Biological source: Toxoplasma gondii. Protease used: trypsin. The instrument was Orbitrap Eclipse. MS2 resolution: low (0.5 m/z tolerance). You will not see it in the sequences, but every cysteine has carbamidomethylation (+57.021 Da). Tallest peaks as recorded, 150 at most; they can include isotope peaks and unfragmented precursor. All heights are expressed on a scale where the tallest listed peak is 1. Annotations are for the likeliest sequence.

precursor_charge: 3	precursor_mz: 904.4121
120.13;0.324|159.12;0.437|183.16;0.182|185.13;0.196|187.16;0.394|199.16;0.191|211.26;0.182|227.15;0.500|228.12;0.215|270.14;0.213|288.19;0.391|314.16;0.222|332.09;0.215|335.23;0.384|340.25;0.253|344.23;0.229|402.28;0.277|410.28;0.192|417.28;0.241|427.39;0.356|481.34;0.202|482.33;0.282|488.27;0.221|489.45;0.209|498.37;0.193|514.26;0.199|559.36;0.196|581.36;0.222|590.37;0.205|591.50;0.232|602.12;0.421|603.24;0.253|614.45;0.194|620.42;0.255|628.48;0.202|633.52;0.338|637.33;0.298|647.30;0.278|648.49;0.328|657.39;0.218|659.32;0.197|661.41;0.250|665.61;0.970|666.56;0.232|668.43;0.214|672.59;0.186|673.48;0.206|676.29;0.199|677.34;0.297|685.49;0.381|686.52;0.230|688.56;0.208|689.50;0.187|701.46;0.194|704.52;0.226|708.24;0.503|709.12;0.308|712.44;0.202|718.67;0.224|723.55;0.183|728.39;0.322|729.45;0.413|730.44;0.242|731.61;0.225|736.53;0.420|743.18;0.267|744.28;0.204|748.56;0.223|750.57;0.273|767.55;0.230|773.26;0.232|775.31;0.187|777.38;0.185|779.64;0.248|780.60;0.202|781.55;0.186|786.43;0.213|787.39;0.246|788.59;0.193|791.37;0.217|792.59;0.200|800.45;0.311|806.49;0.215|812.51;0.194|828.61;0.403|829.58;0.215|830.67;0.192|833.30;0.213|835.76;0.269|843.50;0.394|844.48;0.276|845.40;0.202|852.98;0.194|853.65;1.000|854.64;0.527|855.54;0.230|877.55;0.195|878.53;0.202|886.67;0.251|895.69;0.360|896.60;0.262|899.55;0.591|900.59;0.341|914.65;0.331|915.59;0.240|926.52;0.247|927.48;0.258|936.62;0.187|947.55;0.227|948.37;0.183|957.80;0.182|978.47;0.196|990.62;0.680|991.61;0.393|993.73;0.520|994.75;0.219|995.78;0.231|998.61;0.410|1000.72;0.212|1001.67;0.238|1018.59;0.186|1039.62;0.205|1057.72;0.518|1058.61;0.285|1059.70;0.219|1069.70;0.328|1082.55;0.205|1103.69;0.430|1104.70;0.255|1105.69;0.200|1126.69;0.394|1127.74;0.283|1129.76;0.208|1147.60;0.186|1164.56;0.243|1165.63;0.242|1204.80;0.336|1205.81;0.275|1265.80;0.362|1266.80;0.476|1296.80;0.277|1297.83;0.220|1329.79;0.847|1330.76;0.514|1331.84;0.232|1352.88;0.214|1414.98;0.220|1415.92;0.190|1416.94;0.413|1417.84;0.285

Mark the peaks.
120.13 (imm. F), 187.16 (b2), 288.19 (b3), 335.23 (y3), 482.33 (y4), 581.36 (y5), 648.49 (b12^2), 665.61 (y11^2), 728.39 (y6), 843.50 (y7), 844.48 (y7 iso1), 990.62 (y8), 991.61 (y8 iso1), 1103.69 (y9), 1104.70 (y9 iso1), 1164.56 (b11-H2O), 1329.79 (y11), 1330.76 (y11 iso1), 1416.94 (y12), 1417.84 (y12 iso1)

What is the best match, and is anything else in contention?
SVTFACGDNETLSPELFDM[+15.9949]VFSTK
Confidence: 0.99
Other contenders: none close

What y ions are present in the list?
y3, y4, y5, y6, y7, y8, y9, y11 and y12.

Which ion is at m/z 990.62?
mz=990.62; ion=y8; description=the last 8 residues (FDMVFSTK), charge 1+